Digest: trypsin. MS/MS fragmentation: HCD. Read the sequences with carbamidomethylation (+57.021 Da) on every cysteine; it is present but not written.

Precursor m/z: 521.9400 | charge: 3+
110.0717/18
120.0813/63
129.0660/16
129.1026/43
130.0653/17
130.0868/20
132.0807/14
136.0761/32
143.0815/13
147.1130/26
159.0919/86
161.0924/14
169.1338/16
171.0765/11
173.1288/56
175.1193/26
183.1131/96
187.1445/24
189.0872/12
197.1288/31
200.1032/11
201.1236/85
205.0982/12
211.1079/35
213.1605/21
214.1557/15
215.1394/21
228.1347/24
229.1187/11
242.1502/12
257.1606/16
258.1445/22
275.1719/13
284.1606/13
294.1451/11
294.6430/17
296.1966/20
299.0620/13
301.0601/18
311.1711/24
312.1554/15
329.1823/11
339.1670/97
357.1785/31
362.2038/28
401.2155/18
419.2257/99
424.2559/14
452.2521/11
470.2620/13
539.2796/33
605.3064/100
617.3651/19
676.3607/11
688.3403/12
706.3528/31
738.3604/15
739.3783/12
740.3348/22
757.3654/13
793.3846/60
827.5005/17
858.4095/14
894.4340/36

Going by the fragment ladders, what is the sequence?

The precursor at m/z 521.9400 with charge 3+ has a neutral mass of 1562.798 Da.

From a start of water plus a proton (19.018), the y ions read from the C-terminal end:
y1 147.1130: +128.0952 = K
y2 275.1719: +128.0589 = Q
y3 362.2038: +87.0319 = S
y4 419.2257: +57.0219 = G
y5 605.3064: +186.0807 = W
y6 706.3528: +101.0464 = T
y7 793.3846: +87.0318 = S
y8 894.4340: +101.0494 = T
Between the last y ion and the whole peptide (MH+): 669.37 = a stretch of undetermined residues

b series, read from the N-terminus, beginning at a proton (1.007):
b2 229.1187: +228.1114 = possibly D + L/I, or E + V, or M + P (order not shown)
b3 357.1785: +128.0598 = Q
b4 470.2620: +113.0835 = L/I

From b 470.2620, y 894.4340 and the neutral mass: 200.12 = possibly L/I + S, or T + V (order not shown)

Combined: [228.1114]QL[200.12]TSTWGSQK. These steps give only the mass of each gap. L = Leu or Ile.

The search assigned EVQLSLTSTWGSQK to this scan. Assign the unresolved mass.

- EV: calculated 228.111, observed 228.1114
- SL: calculated 200.116, observed 200.12
Whole peptide: calculated 1562.794 Da, measured 1562.798.

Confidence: high
Explained peaks: {"129.1026": "y1-H2O", "130.0868": "y1-NH3", "147.1130": "y1", "159.0919": "immonium W", "161.0924": "TS-CO internal", "171.0765": "TS-H2O internal", "187.1445": "LT-CO internal", "189.0872": "TS internal", "197.1288": "LT-H2O internal", "201.1236": "a2", "211.1079": "b2-H2O", "214.1557": "QL-CO internal", "215.1394": "LT internal", "228.1347": "VQ internal", "229.1187": "b2", "242.1502": "QL internal", "257.1606": "y2-H2O", "258.1445": "y2-NH3", "275.1719": "y2", "294.6430": "y5-NH3++", "329.1823": "a3", "339.1670": "b3-H2O", "357.1785": "b3", "362.2038": "y3", "401.2155": "y4-H2O", "419.2257": "y4", "452.2521": "b4-H2O", "470.2620": "b4", "539.2796": "b5-H2O", "605.3064": "y5", "688.3403": "y6-H2O", "706.3528": "y6", "793.3846": "y7", "894.4340": "y8"}